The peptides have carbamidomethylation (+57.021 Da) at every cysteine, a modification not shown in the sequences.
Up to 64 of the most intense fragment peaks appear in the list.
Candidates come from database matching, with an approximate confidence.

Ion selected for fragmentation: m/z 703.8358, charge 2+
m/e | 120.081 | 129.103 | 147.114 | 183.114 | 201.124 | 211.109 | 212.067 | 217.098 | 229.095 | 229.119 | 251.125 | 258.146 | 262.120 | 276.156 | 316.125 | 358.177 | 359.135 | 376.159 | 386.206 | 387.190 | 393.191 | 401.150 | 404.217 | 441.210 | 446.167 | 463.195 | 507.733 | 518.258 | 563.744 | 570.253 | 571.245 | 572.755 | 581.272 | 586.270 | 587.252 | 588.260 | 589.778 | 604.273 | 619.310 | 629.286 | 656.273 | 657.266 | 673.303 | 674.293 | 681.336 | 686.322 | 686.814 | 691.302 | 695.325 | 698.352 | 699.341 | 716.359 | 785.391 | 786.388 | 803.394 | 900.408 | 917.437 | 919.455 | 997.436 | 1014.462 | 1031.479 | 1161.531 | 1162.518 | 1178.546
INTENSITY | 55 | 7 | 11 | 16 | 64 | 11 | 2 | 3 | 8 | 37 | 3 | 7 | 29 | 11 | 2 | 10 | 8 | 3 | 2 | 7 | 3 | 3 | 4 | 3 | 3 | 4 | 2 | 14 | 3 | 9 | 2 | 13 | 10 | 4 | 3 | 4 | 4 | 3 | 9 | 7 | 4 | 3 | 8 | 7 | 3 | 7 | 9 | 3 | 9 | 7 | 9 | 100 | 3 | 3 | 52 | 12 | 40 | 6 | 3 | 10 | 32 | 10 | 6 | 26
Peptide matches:
1. EVFNNSPTNQEK [secure]
Modified residues: none | Chemical formula: C59H91N17O23 | Explained intensity: 84% | Bond coverage: 10 of 11
Fragment matches:
120.081	imm F
129.103	y(1)-H2O
147.114	y(1)
201.124	a(2)
211.109	b(2)-H2O
229.095	int NN
229.119	b(2)
258.146	y(2)-H2O
262.120	int FN
276.156	y(2)
316.125	int NNS
358.177	b(3)-H2O
386.206	y(3)-H2O
387.190	y(3)-NH3
393.191	y(7)-H2O(2+)
404.217	y(3)
441.210	int PTNQ
463.195	int FNNS
507.733	y(9)-NH3(2+)
518.258	y(4)
570.253	int PTNQE
581.272	y(10)-NH3(2+)
586.270	b(5)-H2O
587.252	b(5)-NH3
589.778	y(10)(2+)
604.273	b(5)
619.310	y(5)
673.303	b(6)-H2O
691.302	b(6)
695.325	p-NH3(2+)
698.352	y(6)-H2O
699.341	y(6)-NH3
716.359	y(6)
785.391	y(7)-H2O
803.394	y(7)
900.408	y(8)-NH3
917.437	y(8)
1014.462	y(9)-NH3
1031.479	y(9)
1161.531	y(10)-NH3
1178.546	y(10)

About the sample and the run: Sample organism: Homo sapiens. Precursor fragmentation: HCD.